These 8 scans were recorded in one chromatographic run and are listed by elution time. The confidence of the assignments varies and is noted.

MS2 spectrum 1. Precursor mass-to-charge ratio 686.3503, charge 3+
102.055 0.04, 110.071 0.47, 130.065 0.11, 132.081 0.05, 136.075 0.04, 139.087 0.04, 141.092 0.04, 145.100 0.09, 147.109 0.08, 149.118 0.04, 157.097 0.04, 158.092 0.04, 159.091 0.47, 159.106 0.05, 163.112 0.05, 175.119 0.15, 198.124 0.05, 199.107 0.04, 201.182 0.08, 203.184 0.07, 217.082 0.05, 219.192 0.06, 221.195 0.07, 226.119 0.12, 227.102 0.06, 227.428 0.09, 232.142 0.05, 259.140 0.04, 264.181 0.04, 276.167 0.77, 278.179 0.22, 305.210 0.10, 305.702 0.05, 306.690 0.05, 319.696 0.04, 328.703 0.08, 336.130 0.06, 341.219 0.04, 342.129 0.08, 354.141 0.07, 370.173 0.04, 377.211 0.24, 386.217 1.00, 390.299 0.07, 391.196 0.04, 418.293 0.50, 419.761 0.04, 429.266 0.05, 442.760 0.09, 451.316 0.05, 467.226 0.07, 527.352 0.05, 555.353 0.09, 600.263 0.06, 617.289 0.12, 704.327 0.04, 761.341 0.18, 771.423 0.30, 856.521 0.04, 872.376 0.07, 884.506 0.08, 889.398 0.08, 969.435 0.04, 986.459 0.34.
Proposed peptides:
1. (itraq8)-LHTDLWPQGSPEDTR isolated at M+1: near certain
Peaks accounted for:
102.055: imm(E)
110.071: imm(H)
158.092: y1-17
159.091: imm(W)
175.119: y1
198.124: internal-PQ-28
199.107: internal-PE-28
217.082: internal-TD
226.119: internal-PQ
227.102: internal-PE
259.140: y2-17
276.167: y2
278.179: b2^2
305.210: tag ion
319.696: b3-18^2
328.703: b3^2
336.130: internal-HTD-18
342.129: internal-PED
354.141: internal-HTD
370.173: internal-PQGS
377.211: b4-18^2
386.217: b4^2
390.299: a1
391.196: y3
418.293: b1
442.760: b5^2
467.226: internal-HTDL
527.352: a2
555.353: b2
600.263: y5-17
617.289: y5
704.327: y6
761.341: y7
771.423: b4
856.521: a5
872.376: y8-17
884.506: b5
889.398: y8
969.435: y9-17
986.459: y9

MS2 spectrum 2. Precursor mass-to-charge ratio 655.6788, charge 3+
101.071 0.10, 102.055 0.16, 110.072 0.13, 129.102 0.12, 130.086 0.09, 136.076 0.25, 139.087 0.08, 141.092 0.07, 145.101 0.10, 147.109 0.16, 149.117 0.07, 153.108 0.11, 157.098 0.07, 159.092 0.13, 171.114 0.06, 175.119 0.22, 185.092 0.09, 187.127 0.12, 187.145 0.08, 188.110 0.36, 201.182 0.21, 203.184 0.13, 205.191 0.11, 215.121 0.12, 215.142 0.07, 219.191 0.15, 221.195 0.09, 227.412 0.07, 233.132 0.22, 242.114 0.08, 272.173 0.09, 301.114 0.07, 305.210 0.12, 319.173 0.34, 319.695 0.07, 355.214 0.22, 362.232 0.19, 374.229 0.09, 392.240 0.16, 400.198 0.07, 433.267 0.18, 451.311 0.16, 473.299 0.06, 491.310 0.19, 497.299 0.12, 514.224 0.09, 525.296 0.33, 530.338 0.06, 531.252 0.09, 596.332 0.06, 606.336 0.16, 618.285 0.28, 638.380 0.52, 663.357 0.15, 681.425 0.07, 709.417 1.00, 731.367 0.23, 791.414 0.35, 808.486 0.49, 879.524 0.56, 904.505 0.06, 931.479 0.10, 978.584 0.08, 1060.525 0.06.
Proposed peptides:
1. (itraq8)-SVN(deam)GQIESLISPDGSR isolated at M+1: very likely
Peaks accounted for:
101.071: imm(Q)
102.055: imm(E)
175.119: y1
301.114: internal-N(deam)GQ
305.210: tag ion
319.173: y3
392.240: b1
473.299: b2-18
491.310: b2
514.224: y5-17
531.252: y5
606.336: b3
618.285: y6
663.357: b4
731.367: y7
791.414: b5
904.505: b6
931.479: y9
1060.525: y10

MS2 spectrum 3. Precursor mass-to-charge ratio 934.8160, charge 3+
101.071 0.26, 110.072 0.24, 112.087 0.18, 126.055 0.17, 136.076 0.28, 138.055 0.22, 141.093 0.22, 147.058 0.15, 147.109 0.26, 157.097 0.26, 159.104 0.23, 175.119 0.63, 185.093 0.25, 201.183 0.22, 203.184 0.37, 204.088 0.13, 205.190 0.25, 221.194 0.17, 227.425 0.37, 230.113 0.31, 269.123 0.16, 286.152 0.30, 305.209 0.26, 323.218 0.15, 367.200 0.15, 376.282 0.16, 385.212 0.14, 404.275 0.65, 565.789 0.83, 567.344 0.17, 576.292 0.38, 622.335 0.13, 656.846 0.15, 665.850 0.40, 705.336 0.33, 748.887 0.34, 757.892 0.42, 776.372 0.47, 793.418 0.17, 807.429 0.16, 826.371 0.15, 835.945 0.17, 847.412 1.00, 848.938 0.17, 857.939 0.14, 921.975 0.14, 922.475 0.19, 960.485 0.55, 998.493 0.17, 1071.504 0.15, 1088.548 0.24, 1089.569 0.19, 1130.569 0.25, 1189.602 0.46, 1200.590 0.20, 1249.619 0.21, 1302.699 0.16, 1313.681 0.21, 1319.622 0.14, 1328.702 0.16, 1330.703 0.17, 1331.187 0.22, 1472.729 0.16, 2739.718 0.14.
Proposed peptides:
1. (itraq8)-VYYREDLSPSVTQLAAEC(pam)VQR: likely
Peaks accounted for:
101.071: imm(Q)
112.087: imm(R-17)
136.076: imm(Y)
157.097: internal-SP-28
175.119: y1
185.093: internal-SP
230.113: internal-TQ
286.152: y2-17
376.282: a1
385.212: y3-17
404.275: b1
565.789: b6^2
567.344: b2
576.292: y4
622.335: b7^2
656.846: b8-18^2
665.850: b8^2
705.336: y5
748.887: b10-18^2
757.892: b10^2
776.372: y6
807.429: b11^2
847.412: y7
848.938: b12-18^2
857.939: b12^2
921.975: b13^2
922.475: b13^2 iso1
960.485: y8
1071.504: y9-17
1088.548: y9
1130.569: b6
1189.602: y10
1302.699: a8
1313.681: b8-17
1330.703: b8
1472.729: y13

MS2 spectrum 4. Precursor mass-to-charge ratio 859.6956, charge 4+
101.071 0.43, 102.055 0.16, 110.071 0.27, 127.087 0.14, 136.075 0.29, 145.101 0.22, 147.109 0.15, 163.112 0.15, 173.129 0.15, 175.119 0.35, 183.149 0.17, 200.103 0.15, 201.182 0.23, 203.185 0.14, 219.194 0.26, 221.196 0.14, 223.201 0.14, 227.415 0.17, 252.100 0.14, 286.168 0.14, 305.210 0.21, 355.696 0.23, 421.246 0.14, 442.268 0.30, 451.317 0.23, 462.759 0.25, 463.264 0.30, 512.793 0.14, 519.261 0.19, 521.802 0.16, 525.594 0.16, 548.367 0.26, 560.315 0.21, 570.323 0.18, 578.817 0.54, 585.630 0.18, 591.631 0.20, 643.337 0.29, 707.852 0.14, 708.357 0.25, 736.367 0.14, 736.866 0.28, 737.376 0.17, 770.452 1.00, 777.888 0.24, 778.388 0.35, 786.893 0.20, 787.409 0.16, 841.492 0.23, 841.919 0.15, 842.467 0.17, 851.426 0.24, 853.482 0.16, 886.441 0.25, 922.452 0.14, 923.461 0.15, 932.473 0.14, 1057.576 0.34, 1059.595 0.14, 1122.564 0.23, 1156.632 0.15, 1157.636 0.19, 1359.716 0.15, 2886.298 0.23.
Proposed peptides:
1. (itraq8)-HQGTITVDEEGTQAAAVTTVGFM(ox)PLSAQVR isolated at M+1: very likely
Peaks accounted for:
101.071: imm(Q)
102.055: imm(E)
110.071: imm(H)
175.119: y1
200.103: internal-QA
305.210: tag ion
355.696: b4-18^2
421.246: b5^2
442.268: b1
462.759: b6-18^2
463.264: b6-18^2 iso1
512.793: b7-17^2
560.315: y5
570.323: b2
578.817: b8^2
643.337: b9^2
707.852: b10^2
708.357: b10^2 iso1
736.367: b11^2
736.866: b11^2 iso1
770.452: y7
777.888: b12-18^2
778.388: b12-17^2
786.893: b12^2
841.492: b5
841.919: b13-18^2
853.482: y8-64
886.441: b14^2
1057.576: y10-64
1156.632: b8
1157.636: b8 iso1

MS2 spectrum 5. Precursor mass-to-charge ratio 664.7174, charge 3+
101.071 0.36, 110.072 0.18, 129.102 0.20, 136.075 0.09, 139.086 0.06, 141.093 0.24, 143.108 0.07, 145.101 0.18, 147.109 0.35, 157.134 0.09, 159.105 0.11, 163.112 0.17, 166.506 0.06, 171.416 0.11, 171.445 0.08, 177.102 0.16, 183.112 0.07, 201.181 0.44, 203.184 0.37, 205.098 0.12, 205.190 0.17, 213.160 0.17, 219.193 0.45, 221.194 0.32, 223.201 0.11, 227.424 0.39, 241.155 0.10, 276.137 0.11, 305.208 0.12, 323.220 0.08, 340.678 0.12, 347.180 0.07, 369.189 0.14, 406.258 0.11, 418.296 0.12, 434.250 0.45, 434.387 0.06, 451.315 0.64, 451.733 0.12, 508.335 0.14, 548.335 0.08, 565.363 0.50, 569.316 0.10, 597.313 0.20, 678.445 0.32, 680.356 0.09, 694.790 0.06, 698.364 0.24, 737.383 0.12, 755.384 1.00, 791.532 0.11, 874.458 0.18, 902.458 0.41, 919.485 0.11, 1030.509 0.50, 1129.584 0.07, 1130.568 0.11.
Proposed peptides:
1. (itraq8)-EYTGFQVALLNK(itraq8) isolated at M+1: near certain
Peaks accounted for:
101.071: imm(Q)
136.075: imm(Y)
177.102: internal-GF-28
205.098: internal-GF
406.258: a1
434.250: b1
451.315: y1
548.335: y2-17
565.363: y2
569.316: a2
597.313: b2
678.445: y3
680.356: b3-18
698.364: b3
737.383: b4-18
755.384: b4
791.532: y4
874.458: a5
902.458: b5
1030.509: b6
1129.584: b7

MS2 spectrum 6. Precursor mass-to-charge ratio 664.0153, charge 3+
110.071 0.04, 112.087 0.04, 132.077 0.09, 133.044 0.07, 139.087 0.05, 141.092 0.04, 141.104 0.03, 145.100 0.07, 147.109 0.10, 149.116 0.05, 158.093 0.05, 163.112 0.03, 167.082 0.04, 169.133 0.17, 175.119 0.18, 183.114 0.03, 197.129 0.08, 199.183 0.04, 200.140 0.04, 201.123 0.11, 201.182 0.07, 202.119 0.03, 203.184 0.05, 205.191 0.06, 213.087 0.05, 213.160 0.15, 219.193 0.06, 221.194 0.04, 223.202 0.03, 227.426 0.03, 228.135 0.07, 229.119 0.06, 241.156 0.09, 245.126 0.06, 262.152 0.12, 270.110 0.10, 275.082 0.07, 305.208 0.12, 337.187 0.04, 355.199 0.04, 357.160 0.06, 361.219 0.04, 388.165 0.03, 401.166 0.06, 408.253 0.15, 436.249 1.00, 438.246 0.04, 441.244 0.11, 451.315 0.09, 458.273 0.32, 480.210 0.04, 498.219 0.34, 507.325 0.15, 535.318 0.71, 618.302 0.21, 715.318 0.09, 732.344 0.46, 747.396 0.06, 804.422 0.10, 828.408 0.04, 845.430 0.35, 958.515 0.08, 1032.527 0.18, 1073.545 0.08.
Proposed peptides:
1. (itraq8)-MVPN(deam)GLDILNC(cam)PVSR: near certain
Peaks accounted for:
112.087: imm(R-17)
133.044: imm(C(cam))
158.093: y1-17
169.133: internal-VP-28
175.119: y1
197.129: internal-VP
200.140: internal-LN-28
201.123: internal-LD-28
213.087: internal-PN(deam)
228.135: internal-LN
229.119: internal-LD
245.126: y2-17
262.152: y2
270.110: internal-PN(deam)G
275.082: internal-NC(cam)
357.160: internal-C(cam)PV
361.219: y3
388.165: internal-LNC(cam)
401.166: internal-N(deam)GLD
408.253: a1
436.249: b1
441.244: y4-17
458.273: y4
498.219: internal-PN(deam)GLD
507.325: a2
535.318: b2
618.302: y5
715.318: y6-17
732.344: y6
747.396: b4
804.422: b5
828.408: y7-17
845.430: y7
958.515: y8
1032.527: b7
1073.545: y9

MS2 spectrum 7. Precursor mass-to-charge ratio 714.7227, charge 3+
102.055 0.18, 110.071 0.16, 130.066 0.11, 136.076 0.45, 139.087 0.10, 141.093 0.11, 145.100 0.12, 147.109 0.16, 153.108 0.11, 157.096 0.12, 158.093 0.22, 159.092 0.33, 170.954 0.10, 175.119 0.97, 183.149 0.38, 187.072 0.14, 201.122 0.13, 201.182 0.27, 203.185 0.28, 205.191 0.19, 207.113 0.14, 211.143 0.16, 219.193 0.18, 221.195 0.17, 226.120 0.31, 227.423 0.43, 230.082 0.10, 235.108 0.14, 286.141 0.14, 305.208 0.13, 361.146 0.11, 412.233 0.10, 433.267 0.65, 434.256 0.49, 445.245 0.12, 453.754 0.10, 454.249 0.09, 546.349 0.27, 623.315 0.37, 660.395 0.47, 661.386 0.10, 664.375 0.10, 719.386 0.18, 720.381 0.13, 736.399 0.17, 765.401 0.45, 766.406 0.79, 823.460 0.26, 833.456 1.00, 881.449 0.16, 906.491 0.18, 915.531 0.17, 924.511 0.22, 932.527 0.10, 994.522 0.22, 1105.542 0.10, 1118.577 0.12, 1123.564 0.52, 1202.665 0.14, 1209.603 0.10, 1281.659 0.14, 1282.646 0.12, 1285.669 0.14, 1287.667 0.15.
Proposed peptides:
1. (itraq8)-QLNYTVGEVPISFVDR isolated at M+1: near certain
Peaks accounted for:
102.055: imm(E)
136.076: imm(Y)
158.093: y1-17
175.119: y1
286.141: internal-VGE
433.267: b1
445.245: internal-PISF
546.349: b2
623.315: y5
660.395: b3
719.386: y6-17
736.399: y6
823.460: b4
833.456: y7
906.491: b5-18
924.511: b5
932.527: y8
1118.577: y10

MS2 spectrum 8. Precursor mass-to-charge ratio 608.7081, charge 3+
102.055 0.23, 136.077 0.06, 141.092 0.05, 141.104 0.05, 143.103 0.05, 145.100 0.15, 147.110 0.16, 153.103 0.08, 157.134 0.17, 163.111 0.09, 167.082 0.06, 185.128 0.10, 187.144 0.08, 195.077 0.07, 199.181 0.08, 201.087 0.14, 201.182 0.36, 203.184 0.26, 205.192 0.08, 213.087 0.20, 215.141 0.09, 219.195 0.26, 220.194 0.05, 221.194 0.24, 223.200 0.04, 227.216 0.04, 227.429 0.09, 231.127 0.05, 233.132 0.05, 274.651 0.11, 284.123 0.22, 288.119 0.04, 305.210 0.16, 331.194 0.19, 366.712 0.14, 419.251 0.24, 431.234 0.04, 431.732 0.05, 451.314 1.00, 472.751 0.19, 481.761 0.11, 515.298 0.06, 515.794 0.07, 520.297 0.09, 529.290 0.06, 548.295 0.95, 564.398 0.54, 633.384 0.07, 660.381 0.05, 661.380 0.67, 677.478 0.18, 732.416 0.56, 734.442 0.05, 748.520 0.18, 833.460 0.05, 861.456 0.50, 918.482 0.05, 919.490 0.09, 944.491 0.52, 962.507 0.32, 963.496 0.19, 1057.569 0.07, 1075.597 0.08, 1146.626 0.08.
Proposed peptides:
1. (itraq8)-NELAETLALLK(itraq8) isolated at M+1: near certain
Peaks accounted for:
102.055: imm(E)
157.134: internal-LA-28
185.128: internal-LA
201.087: internal-AE
305.210: tag ion
419.251: b1
451.314: y1
520.297: a2
548.295: b2
564.398: y2
633.384: a3
661.380: b3
677.478: y3
732.416: b4
748.520: y4
833.460: a5
861.456: b5
944.491: b6-18
962.507: b6
1057.569: b7-18
1075.597: b7
1146.626: b8

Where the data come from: Source species: Capra hircus. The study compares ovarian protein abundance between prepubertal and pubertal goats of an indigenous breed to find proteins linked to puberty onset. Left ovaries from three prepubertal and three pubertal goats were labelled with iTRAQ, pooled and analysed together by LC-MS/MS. Sample conditions: strain: Anhui white goat; material: ovary; itraq mix: prepubertal and pubertal ovaries. Protein cleavage by trypsin. Acquisition was done on Q Exactive HF.